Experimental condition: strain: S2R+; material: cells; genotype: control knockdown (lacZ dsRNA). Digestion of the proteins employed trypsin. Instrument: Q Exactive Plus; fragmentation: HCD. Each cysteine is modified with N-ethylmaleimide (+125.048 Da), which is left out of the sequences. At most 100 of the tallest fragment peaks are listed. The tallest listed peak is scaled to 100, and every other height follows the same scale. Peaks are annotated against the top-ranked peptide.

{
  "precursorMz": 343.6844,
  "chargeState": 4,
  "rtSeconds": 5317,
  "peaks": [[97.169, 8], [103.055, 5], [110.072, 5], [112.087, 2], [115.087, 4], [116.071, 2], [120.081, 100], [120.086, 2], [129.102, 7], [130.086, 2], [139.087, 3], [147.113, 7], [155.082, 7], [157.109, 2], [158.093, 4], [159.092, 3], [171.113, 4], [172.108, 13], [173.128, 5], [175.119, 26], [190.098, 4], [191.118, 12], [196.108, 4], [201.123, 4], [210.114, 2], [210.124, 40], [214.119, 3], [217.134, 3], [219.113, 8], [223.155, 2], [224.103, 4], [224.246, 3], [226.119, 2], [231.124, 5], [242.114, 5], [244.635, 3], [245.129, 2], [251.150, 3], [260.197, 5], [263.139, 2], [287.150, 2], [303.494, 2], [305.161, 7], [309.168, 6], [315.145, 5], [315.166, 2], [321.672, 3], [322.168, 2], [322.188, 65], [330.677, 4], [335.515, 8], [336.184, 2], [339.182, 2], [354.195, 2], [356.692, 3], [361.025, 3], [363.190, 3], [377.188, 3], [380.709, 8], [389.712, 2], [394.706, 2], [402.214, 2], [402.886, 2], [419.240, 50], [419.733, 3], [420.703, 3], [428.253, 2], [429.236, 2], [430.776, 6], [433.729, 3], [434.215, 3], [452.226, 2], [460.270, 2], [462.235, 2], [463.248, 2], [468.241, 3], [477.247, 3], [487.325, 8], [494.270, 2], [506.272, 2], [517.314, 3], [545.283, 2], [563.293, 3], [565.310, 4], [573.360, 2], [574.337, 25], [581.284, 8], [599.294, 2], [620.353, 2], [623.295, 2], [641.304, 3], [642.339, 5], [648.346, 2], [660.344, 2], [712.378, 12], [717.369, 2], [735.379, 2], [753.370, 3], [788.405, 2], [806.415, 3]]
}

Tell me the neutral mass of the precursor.
Taking the proton mass 1.00728 off the m/z and then multiplying by 4 gives 1370.708 Da.

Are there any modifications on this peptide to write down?
No reportable modification.

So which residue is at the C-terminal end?
Residue: arginine (R).

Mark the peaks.
y1	175.12
y2	322.19
y3	419.24
y3^2	210.12
y4	506.27
y5	563.29
y6	660.34
y6^2	330.68
b2	219.11
b4	462.24
b5	599.29
b6	712.38
b6^2	356.69
b8^2	433.73
b9^2	477.25
y1-H2O	157.11
y1-NH3	158.09
y2-NH3	305.16
y3-NH3	402.21
y4-H2O^2	244.64
y4-NH3^2	245.13
y5-H2O	545.28
y6-H2O	642.34
y6-H2O^2	321.67
b5-H2O	581.28
b9-H2O^2	468.24
a2	191.12
precursor-H2O^4	339.18
internal-PG	155.08
internal-HI-CO	223.16
internal-PGS-H2O	224.10
internal-PGS	242.11
internal-HI	251.15
internal-ADK	315.17
internal-ADKH	452.23
internal-DKHI	494.27
immonium H	110.07
immonium R-NH3	112.09
immonium F	120.08

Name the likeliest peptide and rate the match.
FADKHIPGSPFR - 0.99

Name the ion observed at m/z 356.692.
Peak at m/z 356.692, assigned b6^2: the first 6 residues (FADKHI), charge 2+.

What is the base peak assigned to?
At m/z 120.081: immonium F, corresponding to the immonium ion of phenylalanine.

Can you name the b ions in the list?
b2, b4, b5, b6, b8 and b9.

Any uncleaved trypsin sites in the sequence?
1 left uncut: after K4.